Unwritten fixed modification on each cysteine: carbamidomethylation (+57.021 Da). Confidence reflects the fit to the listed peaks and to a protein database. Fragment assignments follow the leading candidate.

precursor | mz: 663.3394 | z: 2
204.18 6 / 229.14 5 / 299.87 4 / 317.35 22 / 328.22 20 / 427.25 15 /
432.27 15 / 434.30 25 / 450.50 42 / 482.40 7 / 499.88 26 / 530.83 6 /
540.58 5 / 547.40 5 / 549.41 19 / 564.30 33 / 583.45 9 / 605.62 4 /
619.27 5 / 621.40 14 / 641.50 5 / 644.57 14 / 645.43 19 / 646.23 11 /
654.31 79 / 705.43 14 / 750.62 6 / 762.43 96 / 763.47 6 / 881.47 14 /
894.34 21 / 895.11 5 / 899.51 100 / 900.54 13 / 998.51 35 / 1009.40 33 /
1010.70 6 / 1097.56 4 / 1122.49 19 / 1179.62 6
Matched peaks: 204.18 y2; 229.14 b2; 317.35 y3; 328.22 b3; 427.25 b4; 432.27 y4; 450.50 y9++; 499.88 y10++; 549.41 y11++; 564.30 b5; 621.40 b6; 654.31 p-H2O++; 705.43 y7; 762.43 y8; 763.47 y8 isotope; 881.47 y9-H2O; 894.34 b9; 899.51 y9; 900.54 y9 isotope; 998.51 y10; 1009.40 b10; 1097.56 y11; 1122.49 b11
Best match: [Formyl]-TVVVHGGTDDLGK - 90%
Mods: formylation on the N-terminus
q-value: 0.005

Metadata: The sample was taken from Verticillium longisporum. Sample details: strain: Vl43; material: culture supernatant (exoproteome); medium: simulated xylem medium; time: 4 days in test medium after 4 days pre-culture. Cleaved with trypsin. Fragmentation was carried out by CID, with LTQ Orbitrap Velos as the instrument. Fragments were measured at unit resolution, so match them within 0.5 m/z.